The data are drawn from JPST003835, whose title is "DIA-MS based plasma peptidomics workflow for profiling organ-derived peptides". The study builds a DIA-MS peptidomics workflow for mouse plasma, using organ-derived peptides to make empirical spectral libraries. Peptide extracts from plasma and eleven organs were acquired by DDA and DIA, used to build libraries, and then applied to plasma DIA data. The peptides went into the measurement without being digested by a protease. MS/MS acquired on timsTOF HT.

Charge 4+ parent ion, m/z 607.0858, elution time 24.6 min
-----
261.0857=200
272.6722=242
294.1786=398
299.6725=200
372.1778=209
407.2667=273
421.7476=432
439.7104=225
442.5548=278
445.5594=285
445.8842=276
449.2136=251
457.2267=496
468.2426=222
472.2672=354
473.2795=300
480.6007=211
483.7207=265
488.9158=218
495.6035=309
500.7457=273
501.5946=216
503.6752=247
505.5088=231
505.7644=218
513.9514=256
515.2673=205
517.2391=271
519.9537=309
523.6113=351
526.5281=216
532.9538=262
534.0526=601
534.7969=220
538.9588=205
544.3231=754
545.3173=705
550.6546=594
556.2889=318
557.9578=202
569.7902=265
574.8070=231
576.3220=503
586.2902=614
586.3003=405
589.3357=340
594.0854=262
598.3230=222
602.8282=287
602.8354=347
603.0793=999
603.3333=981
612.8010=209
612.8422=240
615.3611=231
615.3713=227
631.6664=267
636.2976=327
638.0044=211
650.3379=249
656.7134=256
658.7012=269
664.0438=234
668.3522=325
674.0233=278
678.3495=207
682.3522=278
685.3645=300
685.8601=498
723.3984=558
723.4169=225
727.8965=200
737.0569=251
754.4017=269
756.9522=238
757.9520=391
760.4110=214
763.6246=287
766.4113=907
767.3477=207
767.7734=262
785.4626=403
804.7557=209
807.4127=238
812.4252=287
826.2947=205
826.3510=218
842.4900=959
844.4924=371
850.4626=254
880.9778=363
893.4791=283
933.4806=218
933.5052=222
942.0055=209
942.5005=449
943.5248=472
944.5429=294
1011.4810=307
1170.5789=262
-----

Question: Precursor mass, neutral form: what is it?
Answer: In daltons, 2424.314, from (m/z − 1.00728) × 4.

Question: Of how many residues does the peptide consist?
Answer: Number of residues: 22.

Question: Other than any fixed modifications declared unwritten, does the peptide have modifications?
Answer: No, nothing to report.

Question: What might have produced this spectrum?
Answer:
1. KMMEQKHSAVKALTGGIAHLFK	secure, 99%

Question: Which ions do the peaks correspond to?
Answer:
ion	m/z
y2	294.1786
y5-17^2	299.6725
y3	407.2667
y8^2	421.7476
b7^2	457.2267
y9^2	472.2672
b8^2	500.7457
y4	544.3231
y16^3	550.6546
y5-17	598.3230
prec-17^4	602.8282
y5	615.3611
b12^2	685.3645
b12^2 isotope	685.8601
y15^2	756.9522
b21^3	760.4110
y21^3	766.4113
y7	785.4626
b15-17^2	812.4252
y8	842.4900
y9	943.5248
y18-18^2	944.5429
b10	1170.5789

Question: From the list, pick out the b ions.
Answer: b7, b8, b10, b12 and b21.